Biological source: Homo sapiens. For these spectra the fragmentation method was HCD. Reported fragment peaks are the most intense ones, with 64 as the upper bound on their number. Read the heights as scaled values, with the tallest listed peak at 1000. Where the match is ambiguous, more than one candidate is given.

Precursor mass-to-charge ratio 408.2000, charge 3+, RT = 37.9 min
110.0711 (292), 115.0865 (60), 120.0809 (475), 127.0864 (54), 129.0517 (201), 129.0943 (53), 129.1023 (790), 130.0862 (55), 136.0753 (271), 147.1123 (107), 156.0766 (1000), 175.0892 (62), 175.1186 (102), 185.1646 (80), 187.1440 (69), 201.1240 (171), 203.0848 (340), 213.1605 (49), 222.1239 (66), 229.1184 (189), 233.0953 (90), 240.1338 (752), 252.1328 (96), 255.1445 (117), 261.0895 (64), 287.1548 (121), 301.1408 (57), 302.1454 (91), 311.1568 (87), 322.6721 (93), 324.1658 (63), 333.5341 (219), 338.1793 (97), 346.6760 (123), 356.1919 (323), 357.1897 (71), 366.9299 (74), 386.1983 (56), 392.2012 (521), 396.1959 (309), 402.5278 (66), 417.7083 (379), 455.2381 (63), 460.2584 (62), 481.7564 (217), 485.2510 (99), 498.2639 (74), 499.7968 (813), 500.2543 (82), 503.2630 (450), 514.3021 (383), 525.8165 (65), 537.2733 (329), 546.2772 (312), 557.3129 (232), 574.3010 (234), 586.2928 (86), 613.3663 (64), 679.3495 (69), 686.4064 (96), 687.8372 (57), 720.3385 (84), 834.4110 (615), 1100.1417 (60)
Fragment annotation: 156.0766 -> y1+, 255.1445 -> y2+, 356.1919 -> y3+, 503.2630 -> y4+, 252.1328 -> y4++, 574.3010 -> y5+, 834.4110 -> y7+, 417.7083 -> y7++, 481.7564 -> y8++, 546.2772 -> y9++, 261.0895 -> b2+, 720.3385 -> b6+, 338.1793 -> y3-H2O+, 485.2510 -> y4-H2O+, 537.2733 -> y9-H2O++, 233.0953 -> a2+, 402.5278 -> p-NH3+++, 201.1240 -> int(TV), 110.0711 -> imm(H), 120.0809 -> imm(F), 136.0753 -> imm(Y)
Top candidate: MEKPYAFTVH, probability 99%
PTMs: none; Molecular formula: C57H83N13O15S; Calculated monoisotopic mass: 1221.5852 Da; Precursor mass error: -5.8 ppm; Explained intensity: 45%; Cleavages seen: 8 of 9; Organism: Homo sapiens; Observed mass: 1221.578 Da; Order taken from the database: P4-Y5